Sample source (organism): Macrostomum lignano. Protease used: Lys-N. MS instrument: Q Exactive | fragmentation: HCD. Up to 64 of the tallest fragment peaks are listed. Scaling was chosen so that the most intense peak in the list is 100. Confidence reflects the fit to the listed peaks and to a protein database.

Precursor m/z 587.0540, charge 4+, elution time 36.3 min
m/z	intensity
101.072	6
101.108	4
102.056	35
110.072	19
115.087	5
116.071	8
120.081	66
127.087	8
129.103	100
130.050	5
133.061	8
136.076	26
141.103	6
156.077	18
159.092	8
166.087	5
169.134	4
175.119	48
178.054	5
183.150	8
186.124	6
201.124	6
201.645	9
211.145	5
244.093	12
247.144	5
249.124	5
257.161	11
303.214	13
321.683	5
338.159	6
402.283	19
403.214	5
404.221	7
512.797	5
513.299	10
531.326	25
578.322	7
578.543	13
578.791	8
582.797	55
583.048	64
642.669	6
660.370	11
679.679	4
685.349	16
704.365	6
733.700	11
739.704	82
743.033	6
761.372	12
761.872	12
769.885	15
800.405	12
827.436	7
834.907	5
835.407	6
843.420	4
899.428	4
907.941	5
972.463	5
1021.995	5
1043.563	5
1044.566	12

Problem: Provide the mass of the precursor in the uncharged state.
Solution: 2344.187 Da, where the mass equals 4 times (m/z − 1.00728).

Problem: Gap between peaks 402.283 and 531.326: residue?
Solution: They sit 129.043 apart, and that matches glutamate (E) (residue mass 129.043).

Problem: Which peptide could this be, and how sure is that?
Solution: KYERDFVSRVEEFEEVKR (99%)

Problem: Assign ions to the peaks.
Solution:
ion	m/z
y1	175.119
y2	303.214
y3	402.283
y3^2+	201.645
y4	531.326
y5	660.370
y6^2+	404.221
y9^2+	582.797
y11^2+	704.365
y13^2+	827.436
y16^3+	685.349
y17^3+	739.704
b12^2+	769.885
b13^2+	843.420
b14^2+	907.941
b15^2+	972.463
b16^2+	1021.995
y4-H2O^2+	257.161
y5-H2O^2+	321.683
b5-NH3^2+	338.159
b12-NH3^2+	761.372
b13-NH3^2+	834.907
b14-NH3^2+	899.428
a1	101.108
int(FV)	247.144
imm(E)	102.056
imm(F)	120.081
imm(Y)	136.076
b12-NH3^2+ isotope	761.872
b13-NH3^2+ isotope	835.407

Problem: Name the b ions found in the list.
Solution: b12, b13, b14, b15 and b16.

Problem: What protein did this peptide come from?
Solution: Paramyosin (A0A1I8ISG5), residues 1275 to 1292 (not unique: other genes encoding it, 4).

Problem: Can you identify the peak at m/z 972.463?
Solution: The signal at m/z 972.463 corresponds to b15^2+, namely the first 15 residues (KYERDFVSRVEEFEE), charge 2+.

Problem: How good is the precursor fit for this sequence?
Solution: The mass error is +2.4 ppm, as the calculated m/z is 587.0526.